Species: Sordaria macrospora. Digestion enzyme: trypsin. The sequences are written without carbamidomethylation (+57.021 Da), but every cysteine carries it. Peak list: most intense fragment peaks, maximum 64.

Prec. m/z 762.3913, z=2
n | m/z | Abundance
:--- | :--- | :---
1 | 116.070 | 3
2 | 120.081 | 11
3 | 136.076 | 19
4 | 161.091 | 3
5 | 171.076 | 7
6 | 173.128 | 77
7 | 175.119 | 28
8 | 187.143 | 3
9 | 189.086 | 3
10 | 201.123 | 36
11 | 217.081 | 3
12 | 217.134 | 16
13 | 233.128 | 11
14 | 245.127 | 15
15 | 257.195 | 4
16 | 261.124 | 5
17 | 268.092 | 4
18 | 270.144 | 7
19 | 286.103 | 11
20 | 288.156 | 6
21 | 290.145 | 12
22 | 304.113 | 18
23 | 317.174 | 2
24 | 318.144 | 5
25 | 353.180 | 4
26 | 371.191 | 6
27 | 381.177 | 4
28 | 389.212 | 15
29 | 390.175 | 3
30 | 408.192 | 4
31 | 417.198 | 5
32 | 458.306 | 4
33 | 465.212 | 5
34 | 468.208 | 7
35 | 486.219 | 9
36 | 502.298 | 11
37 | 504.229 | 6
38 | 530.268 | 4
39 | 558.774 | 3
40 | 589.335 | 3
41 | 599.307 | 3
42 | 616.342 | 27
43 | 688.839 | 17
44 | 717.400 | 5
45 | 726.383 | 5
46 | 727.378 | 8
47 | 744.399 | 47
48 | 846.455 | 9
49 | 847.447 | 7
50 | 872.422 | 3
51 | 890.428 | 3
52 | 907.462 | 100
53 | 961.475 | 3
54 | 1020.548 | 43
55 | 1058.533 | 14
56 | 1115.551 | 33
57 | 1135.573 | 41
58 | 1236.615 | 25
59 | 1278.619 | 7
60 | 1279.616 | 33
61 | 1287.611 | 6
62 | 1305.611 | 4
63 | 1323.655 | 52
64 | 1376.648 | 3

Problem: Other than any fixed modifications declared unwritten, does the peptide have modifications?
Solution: No, there is none to report.

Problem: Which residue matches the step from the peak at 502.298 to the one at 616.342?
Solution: The residue mass of asparagine (N) is 114.043, which matches the gap of 114.044.

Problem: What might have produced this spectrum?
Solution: {"SLSTDLYQNLVDR": "99%"}

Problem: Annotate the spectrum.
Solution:
175.119,y1
290.145,y2
389.212,y3
502.298,y4
616.342,y5
744.399,y6
907.462,y7
1020.548,y8
1236.615,y10
1323.655,y11
201.123,b2
288.156,b3
504.229,b5
1135.573,b10
726.383,y6-H2O
727.378,y6-NH3
270.144,b3-H2O
371.191,b4-H2O
486.219,b5-H2O
599.307,b6-H2O
890.428,b8-H2O
173.128,a2
161.091,int(ST-CO)
171.076,int(ST-H2O)
189.086,int(ST)
217.081,int(TD)
286.103,int(STD-H2O)
304.113,int(STD)
417.198,int(LSTD)
136.076,imm(Y)
Probably co-isolated: FPYGPDEQMGIIR/2 at m/z 761.87, with b2 245.127, b3 408.192, y4 458.306, b4 465.212, y8 961.475, y9 1058.533, y10 1115.551, y11 1278.619